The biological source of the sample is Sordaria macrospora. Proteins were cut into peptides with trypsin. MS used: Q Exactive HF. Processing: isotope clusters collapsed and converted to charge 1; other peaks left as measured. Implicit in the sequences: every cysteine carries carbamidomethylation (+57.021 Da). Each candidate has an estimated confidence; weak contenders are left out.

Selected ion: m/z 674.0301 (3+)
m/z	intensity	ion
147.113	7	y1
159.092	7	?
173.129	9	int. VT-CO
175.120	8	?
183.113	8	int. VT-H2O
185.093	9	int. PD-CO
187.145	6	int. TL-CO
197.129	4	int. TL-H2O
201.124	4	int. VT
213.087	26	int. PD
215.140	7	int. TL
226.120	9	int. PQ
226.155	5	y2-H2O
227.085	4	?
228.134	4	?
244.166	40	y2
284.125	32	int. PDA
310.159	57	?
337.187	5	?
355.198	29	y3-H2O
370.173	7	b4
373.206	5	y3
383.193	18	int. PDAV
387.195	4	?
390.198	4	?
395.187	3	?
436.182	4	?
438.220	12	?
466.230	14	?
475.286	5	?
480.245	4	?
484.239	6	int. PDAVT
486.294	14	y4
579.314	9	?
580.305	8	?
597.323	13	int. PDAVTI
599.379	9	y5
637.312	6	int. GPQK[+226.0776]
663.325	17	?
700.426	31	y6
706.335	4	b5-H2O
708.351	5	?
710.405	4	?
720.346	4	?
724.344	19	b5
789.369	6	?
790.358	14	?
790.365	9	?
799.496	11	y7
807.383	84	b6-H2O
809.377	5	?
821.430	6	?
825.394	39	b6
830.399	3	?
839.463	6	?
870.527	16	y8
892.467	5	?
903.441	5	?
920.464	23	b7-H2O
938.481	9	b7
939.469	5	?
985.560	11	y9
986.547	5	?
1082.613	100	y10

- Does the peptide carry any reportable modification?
  Yes: biotinylation on K5.

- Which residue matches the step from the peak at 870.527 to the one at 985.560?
  The spacing comes out at 115.033. That corresponds to aspartate (D), residue mass 115.027.

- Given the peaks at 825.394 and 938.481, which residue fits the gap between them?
  Observed 113.087, residue mass 113.084, matched to leucine or isoleucine (L/I).

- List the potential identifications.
  SGPQK[+226.0776]TLPDAVTIIEPK
Conf.: good, 90%

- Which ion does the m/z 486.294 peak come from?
  m/z 486.294, ion y4, the last 4 residues (IEPK), charge 1+.

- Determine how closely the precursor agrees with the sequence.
  The mass error is -1.3 ppm, as the calculated m/z is 674.0310.

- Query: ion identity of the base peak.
  m/z 1082.613 is y10: the last 10 residues (PDAVTIIEPK), charge 1+.